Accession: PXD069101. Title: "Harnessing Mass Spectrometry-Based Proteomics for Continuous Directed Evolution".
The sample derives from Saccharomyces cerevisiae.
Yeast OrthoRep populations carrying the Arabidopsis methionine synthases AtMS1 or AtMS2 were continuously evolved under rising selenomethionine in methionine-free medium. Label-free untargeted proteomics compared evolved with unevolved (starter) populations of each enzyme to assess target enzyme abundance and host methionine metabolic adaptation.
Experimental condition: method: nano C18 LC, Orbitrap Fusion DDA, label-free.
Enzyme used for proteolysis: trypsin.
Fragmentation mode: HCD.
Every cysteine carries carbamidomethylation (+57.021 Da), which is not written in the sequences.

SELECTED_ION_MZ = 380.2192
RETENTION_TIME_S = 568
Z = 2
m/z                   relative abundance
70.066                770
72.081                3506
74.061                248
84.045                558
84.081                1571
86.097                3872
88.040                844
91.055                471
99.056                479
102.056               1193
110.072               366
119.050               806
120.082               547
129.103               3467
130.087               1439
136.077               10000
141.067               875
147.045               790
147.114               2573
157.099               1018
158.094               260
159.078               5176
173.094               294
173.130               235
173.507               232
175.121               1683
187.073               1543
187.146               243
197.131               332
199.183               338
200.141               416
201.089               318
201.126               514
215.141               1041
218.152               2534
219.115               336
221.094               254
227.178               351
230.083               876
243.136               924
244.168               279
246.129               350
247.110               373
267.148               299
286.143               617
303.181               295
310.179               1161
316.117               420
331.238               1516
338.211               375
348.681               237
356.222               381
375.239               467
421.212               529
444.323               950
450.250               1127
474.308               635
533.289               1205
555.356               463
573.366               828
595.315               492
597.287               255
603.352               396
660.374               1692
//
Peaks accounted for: [(147.114, "y1"), (218.152, "y2"), (331.238, "y3"), (444.323, "y4"), (573.366, "y5"), (187.073, "b2"), (316.117, "b3"), (129.103, "y1-H2O"), (130.087, "y1-NH3"), (200.141, "y2-H2O"), (201.126, "y2-NH3"), (555.356, "y5-H2O"), (595.315, "b6-H2O"), (88.040, "a1"), (159.078, "a2"), (338.211, "int EIL-H2O"), (356.222, "int EIL"), (84.045, "imm(E-H2O)"), (84.081, "imm(K-NH3)"), (86.097, "imm(L/I)"), (102.056, "imm(E)")]
Call: DAEILAK (confident)
PTMs: none; Formula: C33H58N8O12; Monoisotopic mass: 758.4174 Da; Precursor mass error: +8.5 ppm; Explained intensity: 45%; Neutral mass: 758.424 Da; Stretches of unproven order: D1-A2